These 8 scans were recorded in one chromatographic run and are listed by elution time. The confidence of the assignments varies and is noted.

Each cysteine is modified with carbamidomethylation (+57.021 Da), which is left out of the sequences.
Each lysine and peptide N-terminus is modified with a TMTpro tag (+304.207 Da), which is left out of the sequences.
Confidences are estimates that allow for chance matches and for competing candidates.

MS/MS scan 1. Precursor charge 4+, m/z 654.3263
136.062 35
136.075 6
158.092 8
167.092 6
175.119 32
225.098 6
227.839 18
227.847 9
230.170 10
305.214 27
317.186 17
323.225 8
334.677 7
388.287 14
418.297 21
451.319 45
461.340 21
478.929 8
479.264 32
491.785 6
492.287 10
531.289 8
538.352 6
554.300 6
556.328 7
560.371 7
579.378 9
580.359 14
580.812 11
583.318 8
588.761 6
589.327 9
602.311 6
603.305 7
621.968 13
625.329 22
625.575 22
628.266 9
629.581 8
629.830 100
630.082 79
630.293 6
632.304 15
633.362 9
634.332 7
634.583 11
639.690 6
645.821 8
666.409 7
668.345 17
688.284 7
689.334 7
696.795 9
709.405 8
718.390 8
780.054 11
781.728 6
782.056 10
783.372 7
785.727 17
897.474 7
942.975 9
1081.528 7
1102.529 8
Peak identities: 305.21 is tag ion, 317.19 is b3²⁺, 451.32 is y1, 580.36 is y2, 629.83 is p-H3PO4⁴⁺, 630.08 is p-H3PO4⁴⁺ 13C, 633.36 is b3, 709.41 is y3, 718.39 is b8-H3PO4²⁺, 1081.53 is y6
Candidates:
- RGDGEKS(+79.97)DEENEEK	0.90
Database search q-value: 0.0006

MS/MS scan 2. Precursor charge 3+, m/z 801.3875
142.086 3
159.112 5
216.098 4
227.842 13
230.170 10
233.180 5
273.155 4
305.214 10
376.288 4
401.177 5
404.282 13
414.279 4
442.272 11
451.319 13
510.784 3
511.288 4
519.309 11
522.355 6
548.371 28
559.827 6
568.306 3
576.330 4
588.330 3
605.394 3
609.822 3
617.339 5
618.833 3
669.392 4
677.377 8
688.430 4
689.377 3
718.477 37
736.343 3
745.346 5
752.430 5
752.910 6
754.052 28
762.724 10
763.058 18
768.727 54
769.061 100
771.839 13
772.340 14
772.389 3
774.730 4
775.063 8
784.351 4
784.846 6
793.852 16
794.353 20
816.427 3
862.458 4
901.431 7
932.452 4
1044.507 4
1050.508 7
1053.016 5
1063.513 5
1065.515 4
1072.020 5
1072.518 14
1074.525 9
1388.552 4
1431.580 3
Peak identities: 305.21 is tag ion, 401.18 is int DRE, 414.28 is a1, 442.27 is b1, 451.32 is y1, 548.37 is y2, 559.83 is y7²⁺, 617.34 is y8²⁺, 718.48 is y4, 736.34 is b10-H3PO4²⁺, 768.73 is p-H3PO4³⁺, 769.06 is p-H3PO4³⁺ 13C, 772.39 is b4, 793.85 is b11-H3PO4²⁺, 794.35 is b11-H3PO4²⁺ 13C, 901.43 is b5
Candidates:
- HSENETS(+79.97)DREDGLPK	0.60
- HSENET(+79.97)SDREDGLPK	0.35

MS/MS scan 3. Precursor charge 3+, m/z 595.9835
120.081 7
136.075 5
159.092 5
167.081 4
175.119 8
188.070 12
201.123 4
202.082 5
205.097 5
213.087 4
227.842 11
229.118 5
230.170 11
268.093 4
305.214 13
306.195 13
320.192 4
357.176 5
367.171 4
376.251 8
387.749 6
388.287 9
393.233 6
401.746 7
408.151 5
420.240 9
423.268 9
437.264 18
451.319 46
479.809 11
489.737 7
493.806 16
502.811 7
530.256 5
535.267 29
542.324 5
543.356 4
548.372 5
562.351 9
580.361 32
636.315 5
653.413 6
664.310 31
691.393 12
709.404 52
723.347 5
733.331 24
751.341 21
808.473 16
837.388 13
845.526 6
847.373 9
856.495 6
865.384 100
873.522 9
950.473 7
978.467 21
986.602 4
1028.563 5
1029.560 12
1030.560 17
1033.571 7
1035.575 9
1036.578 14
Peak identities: 201.12 is int VE-CO, 202.08 is int SN, 229.12 is int VE, 305.21 is tag ion, 420.24 is b1, 451.32 is y1, 535.27 is b2, 562.35 is y2-H2O, 580.36 is y2, 636.32 is a3, 664.31 is b3, 691.39 is y3-H2O, 709.40 is y3, 723.35 is a4, 733.33 is b4-H2O, 751.34 is b4, 808.47 is y4, 837.39 is a5, 847.37 is b5-H2O, 865.38 is b5, 950.47 is a6, 978.47 is b6
Candidates:
- DDESNLVEEK	0.99
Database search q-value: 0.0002

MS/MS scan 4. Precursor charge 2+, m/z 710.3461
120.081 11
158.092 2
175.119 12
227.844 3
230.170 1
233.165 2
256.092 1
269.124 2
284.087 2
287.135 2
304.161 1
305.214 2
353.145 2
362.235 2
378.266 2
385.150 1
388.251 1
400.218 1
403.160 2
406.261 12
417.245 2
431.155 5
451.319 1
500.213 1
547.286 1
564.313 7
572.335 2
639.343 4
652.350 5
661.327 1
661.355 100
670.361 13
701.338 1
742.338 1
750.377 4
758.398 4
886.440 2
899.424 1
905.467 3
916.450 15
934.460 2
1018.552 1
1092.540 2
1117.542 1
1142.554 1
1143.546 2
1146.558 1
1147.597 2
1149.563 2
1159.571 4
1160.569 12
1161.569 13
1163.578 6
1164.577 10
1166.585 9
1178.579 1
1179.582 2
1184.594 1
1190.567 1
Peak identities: 120.08 is F immonium, 158.09 is y1-NH3, 175.12 is y1, 287.14 is y2-NH3, 304.16 is y2, 305.21 is tag ion, 378.27 is a1, 400.22 is y3-NH3, 406.26 is b1, 417.25 is y3, 547.29 is y4-NH3, 564.31 is y4, 572.34 is b3-H3PO4, 661.36 is p-H3PO4²⁺, 701.34 is p-H2O²⁺, 750.38 is y6, 758.40 is b5-H3PO4, 905.47 is b6-H3PO4, 916.45 is y8-H3PO4, 1018.55 is b7-H3PO4, 1147.60 is b8-H3PO4
Candidates:
- TPS(+79.97)GEFLER	0.90
- T(+79.97)PSGEFLER	0.10
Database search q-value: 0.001

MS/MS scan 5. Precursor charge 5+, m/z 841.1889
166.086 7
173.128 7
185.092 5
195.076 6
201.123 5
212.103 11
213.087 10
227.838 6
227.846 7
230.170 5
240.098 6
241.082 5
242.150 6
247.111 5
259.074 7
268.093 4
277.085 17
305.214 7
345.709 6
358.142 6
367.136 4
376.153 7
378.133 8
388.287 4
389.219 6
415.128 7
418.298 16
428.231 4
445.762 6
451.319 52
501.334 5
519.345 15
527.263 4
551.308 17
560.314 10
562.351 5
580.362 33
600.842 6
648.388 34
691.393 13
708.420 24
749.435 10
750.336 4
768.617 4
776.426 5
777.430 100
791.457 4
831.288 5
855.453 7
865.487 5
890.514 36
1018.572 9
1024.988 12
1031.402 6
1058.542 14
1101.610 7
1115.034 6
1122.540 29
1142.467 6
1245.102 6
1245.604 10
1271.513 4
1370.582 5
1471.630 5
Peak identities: 212.10 is int NP, 242.15 is int LQ, 247.11 is int VM(+15.99), 259.07 is int M(+15.99)E-H2O, 277.09 is int M(+15.99)E, 305.21 is tag ion, 345.71 is y3-H2O²⁺, 358.14 is int EVM(+15.99)-H2O, 367.14 is int HDN, 376.15 is int EVM(+15.99), 378.13 is int M(+15.99)ET, 418.30 is b1, 428.23 is y4²⁺, 451.32 is y1, 501.33 is b2-H2O, 519.35 is b2, 527.26 is y6-H2O²⁺, 562.35 is y2-H2O, 580.36 is y2, 648.39 is b3, 691.39 is y3-NH3, 708.42 is y3, 749.44 is a4, 777.43 is b4, 791.46 is y4-CH4SO, 855.45 is y4, 890.51 is b5, 1018.57 is b6, 1101.61 is b7-H3PO4
Candidates:
- LTEELQT(+79.97)VENGYHDNPTLEVM(+15.99)ETSSEM(+15.99)QEK	0.60
- LTEELQTVENGYHDNPTLEVM(+15.99)ETSS(+79.97)EM(+15.99)QEK	0.15
- LTEELQTVENGYHDNPTLEVM(+15.99)ETS(+79.97)SEM(+15.99)QEK	0.05

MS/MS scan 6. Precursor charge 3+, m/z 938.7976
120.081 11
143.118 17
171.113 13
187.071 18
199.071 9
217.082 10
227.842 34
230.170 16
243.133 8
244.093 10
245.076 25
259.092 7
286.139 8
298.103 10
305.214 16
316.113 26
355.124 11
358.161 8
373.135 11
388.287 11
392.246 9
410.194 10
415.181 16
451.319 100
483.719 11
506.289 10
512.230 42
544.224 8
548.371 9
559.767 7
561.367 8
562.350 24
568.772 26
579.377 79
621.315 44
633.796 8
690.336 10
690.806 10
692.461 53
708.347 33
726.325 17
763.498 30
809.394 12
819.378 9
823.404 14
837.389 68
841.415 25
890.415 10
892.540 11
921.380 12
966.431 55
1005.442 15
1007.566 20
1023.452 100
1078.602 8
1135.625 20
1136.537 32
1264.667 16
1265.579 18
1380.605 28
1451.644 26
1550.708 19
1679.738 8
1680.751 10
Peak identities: 143.12 is int GL-CO, 171.11 is int GL, 187.07 is int EG, 199.07 is int SE-H2O, 217.08 is int SE, 243.13 is int LE, 244.09 is int GAD, 245.08 is int ED, 259.09 is int EE, 286.14 is int DAV, 298.10 is int EEG-H2O, 305.21 is tag ion, 316.11 is int EEG, 358.16 is int LED, 373.14 is int EGAD, 392.25 is b1, 415.18 is int GLED, 451.32 is y1, 506.29 is b2, 561.37 is y2-H2O, 562.35 is y2-NH3, 579.38 is y2, 621.32 is b3, 690.34 is b4-H2O, 692.46 is y3, 708.35 is b4, 763.50 is y4, 809.39 is a5, 819.38 is b5-H2O, 837.39 is b5, 892.54 is y5, 966.43 is b6, 1005.44 is b7-H2O, 1007.57 is y6, 1023.45 is b7, 1078.60 is y7, 1135.63 is y8, 1136.54 is b8, 1264.67 is y9, 1265.58 is b9, 1380.61 is b10, 1451.64 is b11, 1550.71 is b12, 1679.74 is b13, 1680.75 is b13 13C
Candidates:
- SNDSEEGLEDAVEGADEALQK	0.99
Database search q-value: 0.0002

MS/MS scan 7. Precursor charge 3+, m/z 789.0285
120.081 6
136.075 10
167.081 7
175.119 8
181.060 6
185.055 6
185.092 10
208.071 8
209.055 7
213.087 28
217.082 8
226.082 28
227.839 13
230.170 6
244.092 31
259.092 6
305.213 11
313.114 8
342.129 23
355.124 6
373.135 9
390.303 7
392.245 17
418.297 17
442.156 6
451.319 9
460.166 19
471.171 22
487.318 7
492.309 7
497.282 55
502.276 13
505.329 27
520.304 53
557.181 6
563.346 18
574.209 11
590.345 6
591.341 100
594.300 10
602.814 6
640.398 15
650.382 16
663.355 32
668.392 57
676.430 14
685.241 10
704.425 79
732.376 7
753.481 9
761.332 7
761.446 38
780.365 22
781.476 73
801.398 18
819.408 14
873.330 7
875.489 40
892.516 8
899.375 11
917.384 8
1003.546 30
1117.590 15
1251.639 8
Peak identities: 136.08 is Y immonium, 175.12 is y1, 305.21 is tag ion, 342.13 is int PDE, 390.30 is a1, 418.30 is b1, 471.17 is int PDEE, 487.32 is b2-H2O, 497.28 is y4, 505.33 is b2, 640.40 is a3, 650.38 is b3-H2O, 663.36 is y6-H3PO4, 668.39 is b3, 753.48 is a4, 761.33 is y6, 781.48 is b4, 917.38 is y8-H3PO4, 1251.64 is b8
Candidates:
- ISYIPDEEVSS(+79.97)PS(+79.97)PPQR	0.80
- ISYIPDEEVS(+79.97)SPS(+79.97)PPQR	0.20

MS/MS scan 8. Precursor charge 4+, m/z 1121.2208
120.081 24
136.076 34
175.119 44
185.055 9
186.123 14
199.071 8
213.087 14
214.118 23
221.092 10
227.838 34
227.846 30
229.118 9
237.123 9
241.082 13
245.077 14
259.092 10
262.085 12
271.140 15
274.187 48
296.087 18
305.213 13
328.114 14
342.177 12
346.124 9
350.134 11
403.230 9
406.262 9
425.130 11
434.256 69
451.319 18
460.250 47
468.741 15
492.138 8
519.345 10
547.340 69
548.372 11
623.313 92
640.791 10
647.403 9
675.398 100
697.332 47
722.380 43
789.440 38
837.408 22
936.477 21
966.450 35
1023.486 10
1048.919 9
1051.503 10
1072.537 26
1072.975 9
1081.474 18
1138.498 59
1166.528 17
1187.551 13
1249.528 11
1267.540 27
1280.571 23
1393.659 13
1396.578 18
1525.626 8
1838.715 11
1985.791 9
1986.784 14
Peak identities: 120.08 is F immonium, 136.08 is Y immonium, 175.12 is y1, 186.12 is int VN-CO, 214.12 is int VN, 221.09 is int YG, 229.12 is int ID, 241.08 is int EE-H2O, 245.08 is int DE, 259.09 is int EE, 262.09 is int NM(+15.99), 271.14 is int GVN, 274.19 is y2, 305.21 is tag ion, 328.11 is int DET-H2O, 342.18 is int NVQ, 346.12 is int DET, 350.13 is int YGE, 403.23 is y3, 406.26 is a1, 434.26 is b1, 460.25 is y4, 492.14 is int NM(+15.99)DD, 519.35 is a2, 547.34 is b2, 623.31 is y5, 647.40 is a3, 675.40 is b3, 722.38 is y6, 789.44 is b4, 837.41 is y7, 936.48 is b5, 966.45 is y8, 1051.50 is b6, 1081.47 is y9, 1138.50 is y10, 1166.53 is b7, 1249.53 is y11-H2O, 1267.54 is y11, 1280.57 is b8, 1393.66 is b9, 1396.58 is y12, 1525.63 is y13, 1838.72 is y16-H3PO4, 1985.79 is y17-H3PO4, 1986.78 is y17-H3PO4 13C
Candidates:
- EIQNM(+15.99)DDNIDETYGVNVQFES(+79.97)DEEEGDEDVYGEVR	0.75
- EIQNM(+15.99)DDNIDET(+79.97)YGVNVQFESDEEEGDEDVYGEVR	0.20

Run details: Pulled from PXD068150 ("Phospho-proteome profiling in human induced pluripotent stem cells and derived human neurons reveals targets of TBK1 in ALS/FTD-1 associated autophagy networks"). organism=Homo sapiens. Cell pellets lysed in guanidine HCl, reduced, alkylated, LysC/trypsin digested, TMTpro 18-plex labelled and pooled; TiO2 phosphopeptide enrichment with flow-through kept; high-pH reversed-phase fractionation; Orbitrap LC-MS/MS with HCD MS2. Conditions of this sample: method: TMTpro 18-plex, Orbitrap HCD MS2. The protease here was trypsin. Fragmentation used: HCD.